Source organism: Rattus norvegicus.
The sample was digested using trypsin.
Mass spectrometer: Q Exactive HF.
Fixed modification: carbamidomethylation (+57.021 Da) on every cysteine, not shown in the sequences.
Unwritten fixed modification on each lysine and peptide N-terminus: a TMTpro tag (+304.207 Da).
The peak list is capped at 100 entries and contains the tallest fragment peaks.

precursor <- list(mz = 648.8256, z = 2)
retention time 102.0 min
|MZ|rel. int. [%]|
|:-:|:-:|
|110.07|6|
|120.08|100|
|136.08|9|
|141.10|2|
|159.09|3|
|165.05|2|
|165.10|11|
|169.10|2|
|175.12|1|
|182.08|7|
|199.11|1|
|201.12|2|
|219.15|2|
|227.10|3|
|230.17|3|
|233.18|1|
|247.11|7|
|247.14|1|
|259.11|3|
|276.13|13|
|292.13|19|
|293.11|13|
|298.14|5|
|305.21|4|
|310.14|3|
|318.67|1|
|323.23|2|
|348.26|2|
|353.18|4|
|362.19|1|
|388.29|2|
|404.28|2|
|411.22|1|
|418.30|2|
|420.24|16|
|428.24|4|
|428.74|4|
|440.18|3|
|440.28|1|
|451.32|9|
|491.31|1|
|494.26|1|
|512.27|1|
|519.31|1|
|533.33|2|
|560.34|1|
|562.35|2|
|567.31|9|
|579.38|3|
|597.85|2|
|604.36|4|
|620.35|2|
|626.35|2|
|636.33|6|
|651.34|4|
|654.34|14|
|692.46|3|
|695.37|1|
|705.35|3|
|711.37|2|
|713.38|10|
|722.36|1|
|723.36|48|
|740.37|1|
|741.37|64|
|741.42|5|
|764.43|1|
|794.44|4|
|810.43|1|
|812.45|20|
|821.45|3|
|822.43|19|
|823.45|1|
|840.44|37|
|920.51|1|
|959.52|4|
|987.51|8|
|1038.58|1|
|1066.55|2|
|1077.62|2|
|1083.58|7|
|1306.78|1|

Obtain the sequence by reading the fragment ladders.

The neutral mass is 1295.637 Da for the 2+ precursor at m/z 648.8256.

b series, read from the N-terminus, starting from a proton (1.007):
b1 420.24: +419.23 = D with the terminal +304.21
b2 567.31: +147.07 = F
b3 654.34: +87.03 = S
b4 741.37: +87.03 = S
b5 840.44: +99.07 = V
b6 987.51: +147.07 = F
Delta (MH+ - H2O - last b): 291.12 = a gap that could be Q + Y

From these steps alone: DFSSVF<gap 291.12>.

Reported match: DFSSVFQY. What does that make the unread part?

291.12: QY, 291.122 by calculation
Calculated mass 1295.636 Da; observed 1295.637 Da.

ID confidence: firm, 99%
Fragment matches: {"y1": 182.08, "y2": 310.14, "b1": 420.24, "b2": 567.31, "b3": 654.34, "b4": 741.37, "b5": 840.44, "b6": 987.51, "y2-H2O": 292.13, "y2-NH3": 293.11, "y3-NH3": 440.18, "b3-H2O": 636.33, "b4-H2O": 723.36, "b5-H2O": 822.43, "a3": 626.35, "a4": 713.38, "a5": 812.45, "a6": 959.52, "internal VF-CO": 219.15, "internal VF": 247.14, "internal FQ": 276.13, "F immonium": 120.08, "Y immonium": 136.08, "tag ion": 305.21}